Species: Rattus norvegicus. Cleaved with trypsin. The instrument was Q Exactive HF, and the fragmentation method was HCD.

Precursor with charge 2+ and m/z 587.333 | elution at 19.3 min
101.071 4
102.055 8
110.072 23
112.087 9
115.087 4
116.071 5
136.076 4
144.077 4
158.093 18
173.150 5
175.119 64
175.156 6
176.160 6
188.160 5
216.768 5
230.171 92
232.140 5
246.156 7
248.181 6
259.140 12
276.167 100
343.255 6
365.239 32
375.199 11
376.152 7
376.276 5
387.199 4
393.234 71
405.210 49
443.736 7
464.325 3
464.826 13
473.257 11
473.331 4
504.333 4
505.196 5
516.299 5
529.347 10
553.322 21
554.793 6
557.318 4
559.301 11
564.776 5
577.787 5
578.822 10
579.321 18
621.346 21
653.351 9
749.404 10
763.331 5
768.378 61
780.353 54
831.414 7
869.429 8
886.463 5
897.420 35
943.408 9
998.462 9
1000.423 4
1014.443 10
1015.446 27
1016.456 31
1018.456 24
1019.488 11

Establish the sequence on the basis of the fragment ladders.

Neutral mass 1172.651 Da (precursor m/z 587.333, 2+).

Reading the y ions from the C-terminus, with water plus a proton (19.018) as the start:
y1 175.119: +156.101 = R
y? 553.322: +378.203 = an open gap
y? 831.414: +278.092 = maybe D + Y, or F + M, or M + M(+15.99); order not shown
Gap between the last y ion and the whole peptide (MH+): 342.24 = L/I with the terminal +229.16

b series, N-terminal residue first, counted from a proton (1.007):
b1 343.255: +342.248 = L/I with the terminal +229.16
b3 621.346: +278.091 = maybe D + Y, or F + M, or M + M(+15.99); order not shown
b4 749.404: +128.058 = Q
b5 886.463: +137.059 = H
Remainder from the last b ion to MH+ minus water: 269.19 = maybe L/I + R; order not shown

Joining the ladders at b 886.463 and y 175.119: 113.08 = L/I

The steps fix [TMT6plex]-L(278.091 Da)QHLR, where a mass stands for residues that they leave open. Any L could be I.

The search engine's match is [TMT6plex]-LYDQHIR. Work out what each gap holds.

278.091: YD, 278.090 by calculation
The whole peptide comes to 1172.650 Da, against 1172.651 measured.

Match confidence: 95%
Peak assignments:
101.071,immonium Q
110.072,immonium H
112.087,immonium R-NH3
136.076,immonium Y
158.093,y1-NH3+
175.119,y1+
230.171,tag ion
343.255,b1+
443.736,b5++
553.322,y4+
578.822,p-NH3++
621.346,b3+
749.404,b4+
831.414,y6+
869.429,b5-NH3+
886.463,b5+